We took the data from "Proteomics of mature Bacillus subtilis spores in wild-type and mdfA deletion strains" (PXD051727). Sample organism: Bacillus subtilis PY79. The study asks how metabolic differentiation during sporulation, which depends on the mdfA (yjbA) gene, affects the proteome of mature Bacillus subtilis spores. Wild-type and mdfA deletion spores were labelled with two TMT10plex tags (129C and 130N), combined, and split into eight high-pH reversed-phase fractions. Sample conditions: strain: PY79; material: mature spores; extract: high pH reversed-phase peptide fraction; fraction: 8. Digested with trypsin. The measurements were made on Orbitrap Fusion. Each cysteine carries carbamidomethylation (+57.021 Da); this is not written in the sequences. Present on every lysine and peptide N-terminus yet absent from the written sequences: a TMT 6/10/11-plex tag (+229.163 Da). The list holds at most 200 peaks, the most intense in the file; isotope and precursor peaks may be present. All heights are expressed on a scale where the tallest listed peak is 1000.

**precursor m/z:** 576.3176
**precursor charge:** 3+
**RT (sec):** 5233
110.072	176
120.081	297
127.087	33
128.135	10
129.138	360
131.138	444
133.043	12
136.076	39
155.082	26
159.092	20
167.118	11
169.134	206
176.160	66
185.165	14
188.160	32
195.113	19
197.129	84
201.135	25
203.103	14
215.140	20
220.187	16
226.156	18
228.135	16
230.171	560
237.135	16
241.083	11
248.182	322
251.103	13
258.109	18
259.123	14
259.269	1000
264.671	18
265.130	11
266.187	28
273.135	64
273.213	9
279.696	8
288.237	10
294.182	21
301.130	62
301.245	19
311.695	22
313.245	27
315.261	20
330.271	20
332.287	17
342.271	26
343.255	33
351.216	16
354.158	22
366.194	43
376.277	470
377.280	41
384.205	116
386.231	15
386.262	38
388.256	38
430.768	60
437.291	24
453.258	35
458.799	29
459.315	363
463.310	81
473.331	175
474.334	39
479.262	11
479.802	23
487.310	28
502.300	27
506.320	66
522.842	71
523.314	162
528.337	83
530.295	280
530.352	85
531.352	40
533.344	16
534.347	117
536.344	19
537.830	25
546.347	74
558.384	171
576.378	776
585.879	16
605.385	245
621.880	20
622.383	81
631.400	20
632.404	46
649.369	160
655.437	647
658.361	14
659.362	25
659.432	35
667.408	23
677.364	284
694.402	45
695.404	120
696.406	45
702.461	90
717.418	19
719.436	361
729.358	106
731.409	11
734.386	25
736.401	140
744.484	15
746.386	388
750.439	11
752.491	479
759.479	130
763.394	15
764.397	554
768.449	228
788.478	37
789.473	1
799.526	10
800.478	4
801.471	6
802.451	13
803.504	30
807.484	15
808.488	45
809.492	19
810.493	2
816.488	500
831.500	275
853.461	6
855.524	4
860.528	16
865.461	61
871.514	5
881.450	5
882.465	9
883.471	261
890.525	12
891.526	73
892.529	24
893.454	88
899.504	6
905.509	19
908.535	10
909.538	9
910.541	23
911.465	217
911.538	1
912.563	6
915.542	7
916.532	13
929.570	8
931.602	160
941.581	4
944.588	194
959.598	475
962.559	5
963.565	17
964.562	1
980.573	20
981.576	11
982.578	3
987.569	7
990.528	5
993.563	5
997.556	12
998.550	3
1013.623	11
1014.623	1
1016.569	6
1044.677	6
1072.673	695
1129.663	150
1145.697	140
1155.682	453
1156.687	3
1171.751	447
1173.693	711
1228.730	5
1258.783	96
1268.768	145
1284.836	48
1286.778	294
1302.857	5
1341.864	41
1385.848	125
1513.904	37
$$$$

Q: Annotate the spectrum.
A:
120.08 immonium F
128.14 tag reporter
129.14 tag reporter
131.14 tag reporter
159.09 immonium W
230.17 intact tag
279.70 y(3)-CH4SO++
294.18 PPV internal
311.70 y(3)++
376.28 y(1)
377.28 y(1) isotope
388.26 a(1)
459.32 y(2)-CH4SO
502.30 a(2)
523.31 y(2)
530.30 b(2)
558.38 y(3)-CH4SO
622.38 y(3)
649.37 a(3)
655.44 y(4)-CH4SO
677.36 b(3)
719.44 y(4)
736.40 a(4)
746.39 b(4)-H2O
752.49 y(5)-CH4SO
764.40 b(4)
816.49 y(5)
883.47 a(5)
893.45 b(5)-H2O
911.47 b(5)
963.57 y(6)
964.56 y(6) isotope

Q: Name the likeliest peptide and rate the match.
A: WNFSFPPVM[Oxidation]K (prob. 99%)